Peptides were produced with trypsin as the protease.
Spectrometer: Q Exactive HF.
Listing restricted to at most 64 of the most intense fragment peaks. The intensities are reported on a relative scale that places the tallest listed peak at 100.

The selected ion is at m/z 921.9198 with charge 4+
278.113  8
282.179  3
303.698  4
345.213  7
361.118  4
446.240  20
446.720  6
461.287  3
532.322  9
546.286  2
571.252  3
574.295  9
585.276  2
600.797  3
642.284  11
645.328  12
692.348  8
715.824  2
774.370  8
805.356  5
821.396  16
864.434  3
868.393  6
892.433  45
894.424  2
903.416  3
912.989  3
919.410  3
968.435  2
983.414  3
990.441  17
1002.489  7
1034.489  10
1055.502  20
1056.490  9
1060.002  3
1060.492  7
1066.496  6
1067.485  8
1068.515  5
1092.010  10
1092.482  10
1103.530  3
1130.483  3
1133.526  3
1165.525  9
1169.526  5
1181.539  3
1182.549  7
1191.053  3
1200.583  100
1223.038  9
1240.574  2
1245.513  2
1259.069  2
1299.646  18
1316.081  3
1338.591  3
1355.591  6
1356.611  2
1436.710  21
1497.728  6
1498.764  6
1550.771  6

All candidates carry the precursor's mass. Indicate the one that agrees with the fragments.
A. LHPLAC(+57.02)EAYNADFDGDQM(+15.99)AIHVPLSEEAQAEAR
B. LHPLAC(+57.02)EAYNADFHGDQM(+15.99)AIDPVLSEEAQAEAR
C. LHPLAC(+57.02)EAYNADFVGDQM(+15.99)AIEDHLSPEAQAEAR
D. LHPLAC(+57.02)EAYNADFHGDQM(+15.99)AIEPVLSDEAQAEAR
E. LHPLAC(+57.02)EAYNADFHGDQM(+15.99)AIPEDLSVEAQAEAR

A fits best. Matched b and y ions per candidate: 26 for A, 22 for B, 19 for C, 18 for D and 18 for E.

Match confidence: firm
Peak annotations: 278.113 [internal YN], 282.179 [internal PLA], 361.118 [internal AC(+57.02)E], 446.240 [y4], 446.720 [b8^2], 461.287 [b4], 532.322 [b5], 571.252 [internal PLAC(+57.02)E], 574.295 [y5], 585.276 [b10^2], 600.797 [y11^2], 645.328 [y6], 692.348 [b6], 774.370 [y7], 821.396 [b7], 864.434 [a8], 892.433 [b8], 903.416 [y8], 990.441 [y9], 1002.489 [y19-CH4SO^2], 1034.489 [y19^2], 1055.502 [b9], 1060.002 [y20-CH4SO^2], 1092.010 [y20^2], 1103.530 [y10], 1165.525 [y21^2], 1169.526 [b10], 1191.053 [y22-CH4SO^2], 1200.583 [y11], 1223.038 [y22^2], 1240.574 [b11], 1299.646 [y12], 1338.591 [b12-NH3], 1355.591 [b12], 1436.710 [y13]